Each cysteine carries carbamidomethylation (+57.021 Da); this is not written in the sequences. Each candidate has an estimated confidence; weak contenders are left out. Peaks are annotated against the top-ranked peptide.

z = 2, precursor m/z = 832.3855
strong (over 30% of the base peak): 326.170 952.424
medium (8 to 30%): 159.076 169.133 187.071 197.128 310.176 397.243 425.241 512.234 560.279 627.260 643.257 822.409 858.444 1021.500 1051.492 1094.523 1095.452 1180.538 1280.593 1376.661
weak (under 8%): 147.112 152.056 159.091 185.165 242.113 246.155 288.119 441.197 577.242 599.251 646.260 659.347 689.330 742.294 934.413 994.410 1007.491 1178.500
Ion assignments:
y1+ 147.11
a2+ 159.08
int. PV-CO 169.13
b2+ 187.07
int. PV 197.13
b3+ 288.12
y2+ 310.18
int. PVE 326.17
int. PVEV 425.24
int. PIDN[Deamidated] 441.20
y4+ 512.23
y5+ 627.26
int. PIDN[Deamidated]SD 643.26
y6+ 742.29
y8-H2O+ 934.41
y8+ 952.42
y9+ 1051.49
y10+ 1180.54
y12+ 1376.66
Sequences that fit:
#1 DATPVEVPIDN[Deamidated]SDYK: 0.99
Mods: deamidation on N11
Chemical formula: C72H110N16O29
Precursor error: -3.6 ppm
Explained intensity: 67%
Cleavages seen: 10 of 14
Protein match: Coatomer subunit alpha (copa-1, Q9N4H7)
Residues: 588-602
Organism: Caenorhabditis elegans
Residues the ladder does not order: D1-A2, P4-V5, P8-I9, S12-D13

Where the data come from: The origin of the sample is Caenorhabditis elegans. Experimental condition: material: whole worm lysate, RNA bait pulldown; time: gravid adult; medium: NGM plates with E. coli HB101. Protease: trypsin. Recorded on Q Exactive. Fragment peaks have been charge-reduced to 1+ wherever their charge could be determined.